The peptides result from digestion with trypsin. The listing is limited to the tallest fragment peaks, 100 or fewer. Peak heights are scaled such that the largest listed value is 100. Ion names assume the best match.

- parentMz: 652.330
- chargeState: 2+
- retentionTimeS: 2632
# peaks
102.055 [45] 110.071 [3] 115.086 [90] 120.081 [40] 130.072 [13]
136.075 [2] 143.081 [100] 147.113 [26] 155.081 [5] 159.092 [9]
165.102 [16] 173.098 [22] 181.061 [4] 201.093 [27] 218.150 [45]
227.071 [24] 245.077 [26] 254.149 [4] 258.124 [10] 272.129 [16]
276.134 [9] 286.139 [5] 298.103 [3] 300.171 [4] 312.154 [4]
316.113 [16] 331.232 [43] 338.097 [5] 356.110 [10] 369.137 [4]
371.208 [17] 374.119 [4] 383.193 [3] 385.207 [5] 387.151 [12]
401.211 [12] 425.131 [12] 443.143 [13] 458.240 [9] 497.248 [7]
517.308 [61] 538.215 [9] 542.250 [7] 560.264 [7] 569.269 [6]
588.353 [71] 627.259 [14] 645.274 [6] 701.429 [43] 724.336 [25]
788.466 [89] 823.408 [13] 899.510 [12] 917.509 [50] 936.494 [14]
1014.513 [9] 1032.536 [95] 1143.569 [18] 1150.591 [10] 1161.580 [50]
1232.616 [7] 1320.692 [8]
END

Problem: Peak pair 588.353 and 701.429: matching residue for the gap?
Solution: The gap is 113.076, which matches leucine or isoleucine (L/I), residue mass 113.084.

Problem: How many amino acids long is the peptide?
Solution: 12 residues.

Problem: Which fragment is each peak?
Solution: immonium E at 102.055; a2 at 115.086; b2 at 143.081; y1 at 147.113; immonium W at 159.092; y2 at 218.150; int ED at 245.077; int AW at 258.124; int AED-H2O at 298.103; int WL at 300.171; int AED at 316.113; y3 at 331.232; int EDE-H2O at 356.110; b4-H2O at 369.137; int LAW at 371.208; int EDE at 374.119; b4 at 387.151; int SLAW at 458.240; y4 at 517.308; y5 at 588.353; y6 at 701.429; y7 at 788.466; y8 at 917.509; y9 at 1032.536; y10-H2O at 1143.569; y10 at 1161.580; y11 at 1232.616

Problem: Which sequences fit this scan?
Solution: AAEDESLAWLAK
How sure: high

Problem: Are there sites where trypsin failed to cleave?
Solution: The peptide contains none.